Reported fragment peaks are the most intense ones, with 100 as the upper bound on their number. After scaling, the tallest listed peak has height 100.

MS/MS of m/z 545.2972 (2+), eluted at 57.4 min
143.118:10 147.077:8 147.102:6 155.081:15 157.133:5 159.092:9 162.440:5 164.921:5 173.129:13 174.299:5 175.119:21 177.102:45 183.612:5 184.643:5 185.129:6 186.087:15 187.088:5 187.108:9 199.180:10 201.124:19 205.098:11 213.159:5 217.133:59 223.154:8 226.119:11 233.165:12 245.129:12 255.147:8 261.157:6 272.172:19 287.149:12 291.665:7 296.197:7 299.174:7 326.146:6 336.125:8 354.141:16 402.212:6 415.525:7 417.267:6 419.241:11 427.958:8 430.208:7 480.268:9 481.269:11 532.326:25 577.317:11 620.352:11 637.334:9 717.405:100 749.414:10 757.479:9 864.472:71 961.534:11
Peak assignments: y2 +RP (272.172), y3 +F (419.241), y4 +L (532.326), y6 +GQ (717.405), y7 +F (864.472), y8 +P (961.534), y8²⁺ (481.269), b3 +AGP (226.119), b5 +FG (430.208), y2-NH3 (255.147), y3-NH3 (402.212), int(GQL) (299.174)
Rank 1: AGPFGQLFRP (0.99)
Modified residues: none
Backbone bonds with an ion: 7 of 9
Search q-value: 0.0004
Specificity: one end was not made by the enzyme
Order taken from the database: A1-G2, R9-P10

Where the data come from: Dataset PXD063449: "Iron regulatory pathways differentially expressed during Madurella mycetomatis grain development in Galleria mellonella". Taxonomy: Madurella mycetomatis. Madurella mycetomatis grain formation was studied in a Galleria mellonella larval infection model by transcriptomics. Sample conditions: strain: MM55; material: mycelia; treatment: iron limitation; time: 7 days; medium: iron-deplete yeast nitrogen base with glucose and glutamine, pH 6.5; extract: SDS lysate, FASP tryptic digest. Digestion of the proteins employed trypsin. Instrument: Q Exactive, HCD.